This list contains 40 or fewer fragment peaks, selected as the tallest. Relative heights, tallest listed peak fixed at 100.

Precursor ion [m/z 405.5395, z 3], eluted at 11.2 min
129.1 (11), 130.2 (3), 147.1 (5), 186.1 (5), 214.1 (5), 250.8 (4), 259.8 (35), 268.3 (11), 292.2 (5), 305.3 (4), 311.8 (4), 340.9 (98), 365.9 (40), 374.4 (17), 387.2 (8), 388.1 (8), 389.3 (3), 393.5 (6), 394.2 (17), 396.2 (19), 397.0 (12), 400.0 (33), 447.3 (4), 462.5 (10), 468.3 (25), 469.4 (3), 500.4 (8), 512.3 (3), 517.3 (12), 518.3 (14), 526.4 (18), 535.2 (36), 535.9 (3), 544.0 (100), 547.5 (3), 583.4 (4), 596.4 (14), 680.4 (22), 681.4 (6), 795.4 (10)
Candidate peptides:
* KYKDPDYSAK (99%)
Elemental formula: C55H83N13O18
Monoisotopic mass: 1213.5979 Da
Precursor mass error: -1.0 ppm
Explained intensity: 65%
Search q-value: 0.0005
Precursor neutral mass: 1213.597 Da
Labelled peaks:
m/z 129.1: y1-H2O
m/z 147.1: y1
m/z 268.3: b4^2+
m/z 305.3: y3
m/z 340.9: y6^2+
m/z 374.4: b6^2+
m/z 400.0: precursor-H2O^3+
m/z 462.5: y8^2+
m/z 468.3: y4
m/z 469.4: y4 M+1
m/z 517.3: b4-H2O
m/z 518.3: b4-NH3
m/z 535.2: b4 or b9^2+
m/z 544.0: y9^2+
m/z 583.4: y5
m/z 680.4: y6
m/z 681.4: y6 M+1
m/z 795.4: y7

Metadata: Species of origin: Bacteroides thetaiotaomicron. Experimental condition: strain: 3731. The peptides result from digestion with trypsin. These are CID spectra acquired on LTQ Orbitrap Classic. MS2 resolution: low (0.5 m/z tolerance).